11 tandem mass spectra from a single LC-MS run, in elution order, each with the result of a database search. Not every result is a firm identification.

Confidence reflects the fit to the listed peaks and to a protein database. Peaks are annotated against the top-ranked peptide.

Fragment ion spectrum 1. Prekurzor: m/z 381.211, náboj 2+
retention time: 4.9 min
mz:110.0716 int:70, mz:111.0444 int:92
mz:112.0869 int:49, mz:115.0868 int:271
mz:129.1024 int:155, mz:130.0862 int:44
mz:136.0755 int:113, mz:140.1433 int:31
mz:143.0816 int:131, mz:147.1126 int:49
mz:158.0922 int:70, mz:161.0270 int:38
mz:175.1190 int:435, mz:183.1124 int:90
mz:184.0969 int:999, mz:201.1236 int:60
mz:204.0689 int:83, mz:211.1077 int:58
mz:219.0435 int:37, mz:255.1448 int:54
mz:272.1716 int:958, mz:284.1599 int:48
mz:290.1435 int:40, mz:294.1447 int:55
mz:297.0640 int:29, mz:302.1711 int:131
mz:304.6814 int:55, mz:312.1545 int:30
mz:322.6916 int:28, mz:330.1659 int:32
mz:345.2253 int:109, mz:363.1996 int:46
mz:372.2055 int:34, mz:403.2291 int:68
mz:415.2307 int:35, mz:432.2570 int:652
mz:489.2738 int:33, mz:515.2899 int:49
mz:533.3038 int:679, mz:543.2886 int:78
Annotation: none
Rank 1: not identified

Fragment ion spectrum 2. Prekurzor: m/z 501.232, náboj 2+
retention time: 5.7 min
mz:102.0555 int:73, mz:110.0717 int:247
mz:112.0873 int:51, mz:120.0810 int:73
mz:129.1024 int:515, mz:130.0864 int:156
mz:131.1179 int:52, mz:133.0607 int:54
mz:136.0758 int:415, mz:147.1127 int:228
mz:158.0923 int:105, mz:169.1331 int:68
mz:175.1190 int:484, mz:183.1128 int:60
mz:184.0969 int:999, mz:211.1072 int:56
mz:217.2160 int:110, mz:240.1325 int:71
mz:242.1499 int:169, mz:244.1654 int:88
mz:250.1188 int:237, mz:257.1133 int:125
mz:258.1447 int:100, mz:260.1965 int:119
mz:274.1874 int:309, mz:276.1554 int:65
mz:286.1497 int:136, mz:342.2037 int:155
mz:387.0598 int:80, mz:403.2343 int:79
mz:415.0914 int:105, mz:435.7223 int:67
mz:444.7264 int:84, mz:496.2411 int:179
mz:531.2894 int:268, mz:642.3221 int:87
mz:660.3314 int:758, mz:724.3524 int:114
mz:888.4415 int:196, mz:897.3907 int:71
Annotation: y(1)+ +K at 147.1127; y(2)+ +E at 276.1554; y(4)+ +GY at 496.2411; y(5)+ +K(+100.02) at 724.3524; y(1)-H2O+ at 129.1024; y(1)-NH3+ at 130.0864; y(2)-H2O+ at 258.1447; a(2)+ at 250.1188; immonium E at 102.0555; immonium Y at 136.0758
Rank 1: NYK(+100.02)GYEK
Match probability: 90%
Molecular formula: C45H64N10O16
Share of listed intensity explained: 28%
Order not fixed by the main ion series: N1-Y2, G4-Y5

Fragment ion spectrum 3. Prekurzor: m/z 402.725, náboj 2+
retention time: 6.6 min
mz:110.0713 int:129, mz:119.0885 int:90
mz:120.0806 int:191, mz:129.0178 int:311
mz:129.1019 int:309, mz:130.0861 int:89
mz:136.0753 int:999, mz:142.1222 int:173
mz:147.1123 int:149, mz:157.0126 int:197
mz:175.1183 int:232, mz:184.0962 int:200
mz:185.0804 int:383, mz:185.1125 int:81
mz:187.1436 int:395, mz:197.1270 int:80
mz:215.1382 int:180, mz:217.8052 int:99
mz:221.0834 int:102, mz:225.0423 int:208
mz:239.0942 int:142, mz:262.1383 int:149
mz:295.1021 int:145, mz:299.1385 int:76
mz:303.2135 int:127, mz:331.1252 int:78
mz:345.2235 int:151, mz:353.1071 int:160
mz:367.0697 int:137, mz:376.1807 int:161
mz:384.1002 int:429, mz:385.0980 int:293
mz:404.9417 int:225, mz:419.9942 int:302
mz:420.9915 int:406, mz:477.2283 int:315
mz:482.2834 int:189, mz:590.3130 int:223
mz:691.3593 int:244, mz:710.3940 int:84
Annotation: y(1)+ +K at 147.1123; y(2)+ +D at 262.1383; y(3)+ +N at 376.1807; y(4)+ +T at 477.2283; y(5)+ +I at 590.3130; y(6)+ +T at 691.3593; b(2)+ +IT at 215.1382; y(1)-H2O+ at 129.1019; y(1)-NH3+ at 130.0861; b(2)-H2O+ at 197.1270; a(2)+ at 187.1436; int TND at 331.1252
Rank 1: ITITNDK
Match probability: 90%
Molecular formula: C34H61N9O13
Share of listed intensity explained: 27%
Order not fixed by the main ion series: none

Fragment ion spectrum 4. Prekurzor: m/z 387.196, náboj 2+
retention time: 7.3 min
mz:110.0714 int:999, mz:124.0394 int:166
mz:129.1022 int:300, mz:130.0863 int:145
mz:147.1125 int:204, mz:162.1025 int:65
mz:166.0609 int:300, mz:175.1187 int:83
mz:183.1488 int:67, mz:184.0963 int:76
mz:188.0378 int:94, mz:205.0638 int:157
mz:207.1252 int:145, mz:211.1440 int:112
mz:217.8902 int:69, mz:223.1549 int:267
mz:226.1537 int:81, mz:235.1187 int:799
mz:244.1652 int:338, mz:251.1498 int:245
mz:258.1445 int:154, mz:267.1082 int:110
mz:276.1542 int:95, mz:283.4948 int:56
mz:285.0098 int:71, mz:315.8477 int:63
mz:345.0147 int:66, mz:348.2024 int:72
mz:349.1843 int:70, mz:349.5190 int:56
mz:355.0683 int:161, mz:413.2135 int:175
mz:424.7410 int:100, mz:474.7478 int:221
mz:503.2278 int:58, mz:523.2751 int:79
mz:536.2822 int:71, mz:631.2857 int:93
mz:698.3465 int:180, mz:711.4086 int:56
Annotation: y(1)+ +K at 147.1125; y(2)+ +P at 244.1652; b(2)+ +GM(+15.99) at 205.0638; y(1)-H2O+ at 129.1022; y(1)-NH3+ at 130.0863; y(2)-H2O+ at 226.1537; y(6)-H2O+ at 698.3465
Rank 1: GM(+15.99)LPDPK
Match probability: 60%
Also possible: anything else - 40%

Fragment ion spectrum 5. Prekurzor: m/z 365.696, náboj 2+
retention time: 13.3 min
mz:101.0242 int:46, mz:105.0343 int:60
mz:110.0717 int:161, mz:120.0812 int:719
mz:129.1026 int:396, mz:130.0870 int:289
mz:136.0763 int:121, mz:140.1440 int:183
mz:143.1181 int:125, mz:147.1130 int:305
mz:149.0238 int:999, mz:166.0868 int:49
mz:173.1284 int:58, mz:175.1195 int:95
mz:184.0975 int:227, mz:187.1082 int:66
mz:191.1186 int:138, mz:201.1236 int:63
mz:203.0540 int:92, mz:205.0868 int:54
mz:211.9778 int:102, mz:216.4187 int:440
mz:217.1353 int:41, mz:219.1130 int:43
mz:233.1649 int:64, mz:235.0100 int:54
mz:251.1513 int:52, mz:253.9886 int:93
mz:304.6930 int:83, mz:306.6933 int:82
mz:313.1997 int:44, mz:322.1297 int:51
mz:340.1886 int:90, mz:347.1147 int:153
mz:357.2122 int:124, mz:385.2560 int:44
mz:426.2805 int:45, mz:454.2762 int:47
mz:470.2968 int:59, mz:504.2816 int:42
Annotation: none
Rank 1: unidentified

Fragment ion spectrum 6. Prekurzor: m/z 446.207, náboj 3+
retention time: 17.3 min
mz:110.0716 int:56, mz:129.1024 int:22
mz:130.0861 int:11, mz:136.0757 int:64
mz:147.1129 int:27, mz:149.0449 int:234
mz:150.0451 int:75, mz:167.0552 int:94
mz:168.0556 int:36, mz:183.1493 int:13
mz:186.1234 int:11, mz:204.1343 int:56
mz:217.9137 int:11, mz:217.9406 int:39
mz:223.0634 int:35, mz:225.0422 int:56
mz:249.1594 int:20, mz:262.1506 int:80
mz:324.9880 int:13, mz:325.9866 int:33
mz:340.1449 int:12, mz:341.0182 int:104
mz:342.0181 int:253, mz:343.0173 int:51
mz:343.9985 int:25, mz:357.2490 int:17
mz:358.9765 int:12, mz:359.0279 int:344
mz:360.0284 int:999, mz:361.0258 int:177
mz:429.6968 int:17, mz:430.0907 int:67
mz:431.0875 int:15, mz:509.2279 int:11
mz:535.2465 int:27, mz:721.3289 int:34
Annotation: y(2)+ +SR at 262.1506; y(5)+ +GTD at 535.2465; y(6)+ +W at 721.3289; y(7)++ +H at 429.6968; a(2)+ at 249.1594; immonium H at 110.0716; immonium Y at 136.0757
Rank 1: IYAMHWGTDSR
Match probability: 70%
Also possible: anything else - 30%

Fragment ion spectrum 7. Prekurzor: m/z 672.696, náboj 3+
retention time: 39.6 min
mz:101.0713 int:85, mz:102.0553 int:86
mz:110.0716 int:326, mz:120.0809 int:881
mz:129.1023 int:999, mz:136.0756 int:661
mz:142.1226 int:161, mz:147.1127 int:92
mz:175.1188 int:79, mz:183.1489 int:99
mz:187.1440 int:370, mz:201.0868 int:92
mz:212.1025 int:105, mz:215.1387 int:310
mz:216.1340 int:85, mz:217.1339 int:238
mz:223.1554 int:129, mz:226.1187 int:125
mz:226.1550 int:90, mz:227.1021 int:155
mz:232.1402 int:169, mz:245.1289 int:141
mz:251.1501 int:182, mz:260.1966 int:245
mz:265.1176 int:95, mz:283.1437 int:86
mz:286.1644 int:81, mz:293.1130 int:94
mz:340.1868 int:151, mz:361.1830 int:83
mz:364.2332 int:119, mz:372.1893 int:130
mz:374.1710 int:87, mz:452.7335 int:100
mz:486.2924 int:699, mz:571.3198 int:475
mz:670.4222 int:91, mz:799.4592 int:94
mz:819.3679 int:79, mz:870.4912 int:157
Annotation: none
Rank 1: not identified

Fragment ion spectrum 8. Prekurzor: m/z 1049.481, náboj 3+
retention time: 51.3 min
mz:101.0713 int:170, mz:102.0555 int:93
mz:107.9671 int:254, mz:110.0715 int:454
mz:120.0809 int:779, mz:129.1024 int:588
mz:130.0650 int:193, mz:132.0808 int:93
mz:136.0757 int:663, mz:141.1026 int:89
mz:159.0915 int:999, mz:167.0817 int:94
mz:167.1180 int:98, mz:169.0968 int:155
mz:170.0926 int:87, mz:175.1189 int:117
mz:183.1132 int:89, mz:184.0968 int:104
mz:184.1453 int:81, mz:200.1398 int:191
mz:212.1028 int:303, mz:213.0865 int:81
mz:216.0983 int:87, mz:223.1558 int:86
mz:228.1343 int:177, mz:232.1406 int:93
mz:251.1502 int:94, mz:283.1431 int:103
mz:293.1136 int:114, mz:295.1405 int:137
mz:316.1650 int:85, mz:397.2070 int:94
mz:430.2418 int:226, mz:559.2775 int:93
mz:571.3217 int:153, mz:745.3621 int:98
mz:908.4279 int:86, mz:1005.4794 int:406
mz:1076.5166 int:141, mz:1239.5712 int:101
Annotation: none
Rank 1: unassigned

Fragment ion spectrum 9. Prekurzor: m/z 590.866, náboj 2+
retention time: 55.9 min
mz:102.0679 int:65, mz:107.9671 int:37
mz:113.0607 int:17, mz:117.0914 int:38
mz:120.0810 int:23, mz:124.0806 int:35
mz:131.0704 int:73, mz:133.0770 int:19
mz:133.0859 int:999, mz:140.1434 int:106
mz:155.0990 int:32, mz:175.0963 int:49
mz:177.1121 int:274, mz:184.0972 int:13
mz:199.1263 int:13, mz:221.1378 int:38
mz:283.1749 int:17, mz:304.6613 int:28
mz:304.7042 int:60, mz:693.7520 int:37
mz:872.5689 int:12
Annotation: none
Rank 1: no reliable match

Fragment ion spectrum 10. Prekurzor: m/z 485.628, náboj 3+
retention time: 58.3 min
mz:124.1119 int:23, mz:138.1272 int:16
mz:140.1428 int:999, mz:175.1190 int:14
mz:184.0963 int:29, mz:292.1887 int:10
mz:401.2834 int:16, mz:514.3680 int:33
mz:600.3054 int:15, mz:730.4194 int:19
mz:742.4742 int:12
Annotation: none
Rank 1: not identified

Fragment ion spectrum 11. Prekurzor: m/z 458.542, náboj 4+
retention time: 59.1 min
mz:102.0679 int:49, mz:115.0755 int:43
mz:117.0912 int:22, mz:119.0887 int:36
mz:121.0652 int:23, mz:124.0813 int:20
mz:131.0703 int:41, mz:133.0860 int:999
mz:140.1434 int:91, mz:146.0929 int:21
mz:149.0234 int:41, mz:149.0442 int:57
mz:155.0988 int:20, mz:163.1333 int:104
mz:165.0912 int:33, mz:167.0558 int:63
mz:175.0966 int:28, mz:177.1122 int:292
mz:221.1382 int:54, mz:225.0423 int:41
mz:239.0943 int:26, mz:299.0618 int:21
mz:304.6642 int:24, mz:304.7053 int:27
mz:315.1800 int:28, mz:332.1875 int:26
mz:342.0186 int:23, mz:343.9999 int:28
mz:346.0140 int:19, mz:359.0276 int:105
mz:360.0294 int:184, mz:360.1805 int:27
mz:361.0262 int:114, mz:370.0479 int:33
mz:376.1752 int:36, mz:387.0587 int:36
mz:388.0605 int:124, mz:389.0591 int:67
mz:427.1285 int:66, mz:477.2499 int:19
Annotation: none
Rank 1: unassigned

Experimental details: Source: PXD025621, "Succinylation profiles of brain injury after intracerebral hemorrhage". The sample analysed here came from Mus musculus. The study asks how lysine succinylation of brain proteins changes after intracerebral hemorrhage in mice. Hemorrhage was induced by collagenase injection into the left striatum, with saline-injected sham controls. Brain tissue was taken 3 days later for label-free quantitative succinylproteomics, with three biological replicates per group. Sample conditions: strain: C57BL/6; material: brain tissue; treatment: sham (saline injection); time: 3 days after surgery; extract: succinyllysine-enriched peptides. Digestion: trypsin. Data were collected with HCD fragmentation on Q Exactive HF.